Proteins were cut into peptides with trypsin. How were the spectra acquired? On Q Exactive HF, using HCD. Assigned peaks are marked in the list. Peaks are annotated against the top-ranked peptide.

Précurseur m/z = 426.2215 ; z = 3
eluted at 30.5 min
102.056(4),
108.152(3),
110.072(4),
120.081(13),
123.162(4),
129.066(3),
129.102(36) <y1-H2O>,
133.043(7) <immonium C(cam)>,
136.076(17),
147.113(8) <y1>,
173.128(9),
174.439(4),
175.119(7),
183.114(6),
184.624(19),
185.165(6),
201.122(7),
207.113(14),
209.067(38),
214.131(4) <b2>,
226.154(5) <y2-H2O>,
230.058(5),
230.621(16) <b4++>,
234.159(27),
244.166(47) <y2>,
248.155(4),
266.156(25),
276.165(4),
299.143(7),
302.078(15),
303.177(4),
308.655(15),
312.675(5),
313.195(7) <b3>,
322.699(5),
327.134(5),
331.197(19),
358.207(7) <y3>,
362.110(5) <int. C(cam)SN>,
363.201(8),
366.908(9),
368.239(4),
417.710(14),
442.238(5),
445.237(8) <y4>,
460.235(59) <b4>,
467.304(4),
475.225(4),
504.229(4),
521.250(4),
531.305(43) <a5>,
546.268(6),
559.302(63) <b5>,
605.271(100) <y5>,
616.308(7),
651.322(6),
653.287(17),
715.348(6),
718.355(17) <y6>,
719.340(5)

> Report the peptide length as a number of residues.
The peptide is 11 residues long.

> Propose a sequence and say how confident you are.
GRVM(ox)VIC(cam)SNPK, 0.99